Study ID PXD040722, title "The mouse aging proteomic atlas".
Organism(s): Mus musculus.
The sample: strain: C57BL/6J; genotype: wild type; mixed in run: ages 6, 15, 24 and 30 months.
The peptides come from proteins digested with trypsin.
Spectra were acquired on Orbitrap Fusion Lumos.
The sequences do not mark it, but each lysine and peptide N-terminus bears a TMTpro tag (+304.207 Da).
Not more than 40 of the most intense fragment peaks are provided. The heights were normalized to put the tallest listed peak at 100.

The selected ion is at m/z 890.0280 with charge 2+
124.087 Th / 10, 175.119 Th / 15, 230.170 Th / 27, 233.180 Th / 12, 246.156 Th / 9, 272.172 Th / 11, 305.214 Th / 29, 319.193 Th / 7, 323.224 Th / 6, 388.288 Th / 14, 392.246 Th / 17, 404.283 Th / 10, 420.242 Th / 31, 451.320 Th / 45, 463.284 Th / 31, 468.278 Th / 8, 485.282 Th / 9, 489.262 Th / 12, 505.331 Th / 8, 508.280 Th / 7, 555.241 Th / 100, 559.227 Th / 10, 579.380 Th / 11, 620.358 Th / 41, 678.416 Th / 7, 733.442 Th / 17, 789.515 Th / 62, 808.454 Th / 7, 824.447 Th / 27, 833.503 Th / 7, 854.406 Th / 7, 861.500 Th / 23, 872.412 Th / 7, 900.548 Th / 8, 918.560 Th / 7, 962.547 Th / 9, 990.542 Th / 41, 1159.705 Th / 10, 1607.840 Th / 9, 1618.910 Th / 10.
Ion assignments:
- y1 +K, 451.32
- y2 +Q, 579.38
- y4 +PL, 789.52
- y5 +E, 918.56
- y7 +LQ, 1159.71
- b1 +S, 392.25
- b2 +I, 505.33
- b3 +D, 620.36
- b4 +L, 733.44
- b5 +Q, 861.50
- b6 +E, 990.54
- y5-18, 900.55
- a5, 833.50
- a6, 962.55
- cleaved tag, 305.21
Ranking:
1. SIDLQEPLQK	99%
Modified residues: only the fixed ones | Monoisotopic mass: 1778.0435 Da | Precursor mass error: -1.2 ppm | Matched intensity: 45% | Bond coverage: 8 of 9 | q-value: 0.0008 | Protein: Bifunctional UDP-N-acetylglucosamine 2-epimerase/N-acetylmannosamine kinase (Gne, Q91WG8) | Position in protein: 376-385 | Protein's organism: Mus musculus